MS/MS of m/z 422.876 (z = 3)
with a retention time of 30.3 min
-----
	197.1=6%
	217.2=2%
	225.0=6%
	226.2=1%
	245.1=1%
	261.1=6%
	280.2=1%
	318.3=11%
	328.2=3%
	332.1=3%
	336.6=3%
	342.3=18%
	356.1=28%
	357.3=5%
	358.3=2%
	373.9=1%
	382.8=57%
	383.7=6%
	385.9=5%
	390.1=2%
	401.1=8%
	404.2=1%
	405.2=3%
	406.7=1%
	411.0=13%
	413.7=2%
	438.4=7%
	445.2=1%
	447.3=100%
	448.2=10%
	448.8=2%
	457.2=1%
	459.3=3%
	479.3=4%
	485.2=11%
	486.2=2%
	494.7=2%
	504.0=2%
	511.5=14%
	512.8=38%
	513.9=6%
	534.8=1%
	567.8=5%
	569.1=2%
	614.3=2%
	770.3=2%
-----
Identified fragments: 332.1 (y3), 479.3 (y4), 318.3 (y5^2), 382.8 (y6^2), 447.3 (y7^2), 512.8 (y8^2), 342.3 (y8^3), 225.0 (b2-H2O), 356.1 (b3-H2O), 485.2 (b4-H2O), 614.3 (b5-H2O), 357.3 (b3-H2O iso1), 486.2 (b4-H2O iso1)
Candidate sequences: {"EIMEERFGQK": "99%"}
Molecular formula: C54H87N15O18S; Calculated monoisotopic mass: 1265.6074 Da; Share of listed intensity explained: 70%; Bond coverage: 6 of 9; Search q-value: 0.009; Species: Homo sapiens; Neutral mass: 1265.606 Da

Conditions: The digestion used trypsin. Acquired on LTQ Orbitrap Elite with CID. Expect fragment mass errors of up to 0.5 m/z.